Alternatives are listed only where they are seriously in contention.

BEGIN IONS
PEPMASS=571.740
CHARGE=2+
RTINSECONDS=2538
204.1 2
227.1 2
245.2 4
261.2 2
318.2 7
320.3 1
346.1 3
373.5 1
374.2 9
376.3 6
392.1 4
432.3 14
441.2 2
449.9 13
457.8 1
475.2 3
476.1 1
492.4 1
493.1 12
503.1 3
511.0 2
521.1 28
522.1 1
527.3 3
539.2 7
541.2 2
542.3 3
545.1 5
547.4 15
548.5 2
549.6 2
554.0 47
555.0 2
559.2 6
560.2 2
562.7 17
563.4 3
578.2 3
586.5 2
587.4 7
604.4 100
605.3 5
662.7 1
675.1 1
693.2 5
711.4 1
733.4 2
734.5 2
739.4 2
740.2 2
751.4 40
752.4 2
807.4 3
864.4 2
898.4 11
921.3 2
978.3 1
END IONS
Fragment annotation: 204.1 is y2, 227.1 is b2-H2O, 245.2 is b2, 261.2 is y3, 318.2 is y4, 374.2 is b3-H2O, 376.3 is y8++, 392.1 is b3, 432.3 is y5, 449.9 is y9++, 521.1 is b4-H2O, 522.1 is b4-H2O isotope, 539.2 is b4, 547.4 is y6, 548.5 is y6 isotope, 562.7 is precursor-H2O++, 587.4 is y7-NH3, 604.4 is y7, 605.3 is y7 isotope, 711.4 is b6, 751.4 is y8, 752.4 is y8 isotope, 807.4 is b7-H2O, 864.4 is b8-H2O, 898.4 is y9
Hits:
1. EDFFGDNGGGK (confidence 0.99)
Mods: none
Elemental formula: C49H67N13O19
Calculated mass: 1141.4676 Da
Explained intensity: 70%
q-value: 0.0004
Observed mass: 1141.465 Da
Stretches of unproven order: E1-D2, G10-K11

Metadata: The sample was obtained from Bacteroides thetaiotaomicron. Sample conditions: strain: 3731. The proteins had been digested by trypsin. The measurements used LTQ Orbitrap Classic as the mass spectrometer and CID for fragmentation. The fragment scans are low resolution (about ±0.5 m/z).